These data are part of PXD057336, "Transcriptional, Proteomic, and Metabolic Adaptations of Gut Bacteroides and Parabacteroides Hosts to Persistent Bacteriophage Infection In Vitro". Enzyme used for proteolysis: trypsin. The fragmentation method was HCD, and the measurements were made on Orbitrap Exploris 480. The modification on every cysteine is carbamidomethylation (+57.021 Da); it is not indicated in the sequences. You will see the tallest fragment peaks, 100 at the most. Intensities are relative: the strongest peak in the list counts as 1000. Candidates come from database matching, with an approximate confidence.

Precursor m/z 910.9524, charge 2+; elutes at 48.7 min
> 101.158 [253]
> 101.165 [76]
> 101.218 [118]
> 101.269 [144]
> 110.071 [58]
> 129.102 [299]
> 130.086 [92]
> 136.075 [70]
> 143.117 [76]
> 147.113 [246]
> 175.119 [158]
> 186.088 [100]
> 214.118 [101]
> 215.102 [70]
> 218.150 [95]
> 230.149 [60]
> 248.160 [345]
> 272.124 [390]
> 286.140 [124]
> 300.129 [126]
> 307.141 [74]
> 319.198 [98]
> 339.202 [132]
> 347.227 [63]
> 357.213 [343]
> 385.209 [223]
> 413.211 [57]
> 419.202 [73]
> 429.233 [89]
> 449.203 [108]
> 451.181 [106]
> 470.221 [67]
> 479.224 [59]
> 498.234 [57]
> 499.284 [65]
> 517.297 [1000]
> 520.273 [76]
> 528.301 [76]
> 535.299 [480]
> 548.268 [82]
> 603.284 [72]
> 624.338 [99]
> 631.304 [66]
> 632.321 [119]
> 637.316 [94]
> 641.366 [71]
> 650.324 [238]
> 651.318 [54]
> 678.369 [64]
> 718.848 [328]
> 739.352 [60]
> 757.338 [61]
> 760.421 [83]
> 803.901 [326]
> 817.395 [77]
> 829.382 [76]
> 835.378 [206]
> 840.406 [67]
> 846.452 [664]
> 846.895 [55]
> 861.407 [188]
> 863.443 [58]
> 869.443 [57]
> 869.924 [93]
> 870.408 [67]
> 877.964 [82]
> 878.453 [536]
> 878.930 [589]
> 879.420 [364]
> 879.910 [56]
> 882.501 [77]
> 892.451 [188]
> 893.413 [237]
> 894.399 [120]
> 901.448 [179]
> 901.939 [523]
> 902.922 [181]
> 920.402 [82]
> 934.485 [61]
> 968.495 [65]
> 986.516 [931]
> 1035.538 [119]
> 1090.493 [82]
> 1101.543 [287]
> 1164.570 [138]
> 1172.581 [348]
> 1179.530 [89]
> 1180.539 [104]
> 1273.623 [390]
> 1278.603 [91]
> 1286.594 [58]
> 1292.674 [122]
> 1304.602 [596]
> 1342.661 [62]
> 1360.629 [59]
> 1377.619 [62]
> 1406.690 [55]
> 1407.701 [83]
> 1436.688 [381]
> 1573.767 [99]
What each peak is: 147.113 [y1], 248.160 [y2], 319.198 [y3], 517.297 [y5], 632.321 [y6], 760.421 [y7], 986.516 [y9], 1101.543 [y10], 1172.581 [y11], 1273.623 [y12], 637.316 [y12²⁺], 1436.688 [y13], 718.848 [y13²⁺], 803.901 [y15²⁺], 861.407 [y16²⁺], 215.102 [b2], 272.124 [b3], 385.209 [b4], 548.268 [b5], 835.378 [b8], 1304.602 [b12], 129.102 [y1-H2O], 130.086 [y1-NH3], 230.149 [y2-H2O], 499.284 [y5-H2O], 968.495 [y9-H2O], 631.304 [b6-H2O], 1286.594 [b12-H2O], 829.382 [b16-NH3²⁺], 357.213 [a4], 520.273 [a5], 901.939 [precursor-H2O²⁺], 286.140 [int. DGI], 449.203 [int. DGIY], 451.181 [int. YTAD], 470.221 [int. DPEK], 136.075 [imm Y]
Top hit: VDGIYTADPEKDPTATK
Match confidence: 99%
Modified residues: none
Molecular formula: C79H125N19O30
Explained intensity: 52%
Observed mass: 1819.890 Da
Order not fixed by the main ion series: P9-E10, P13-T14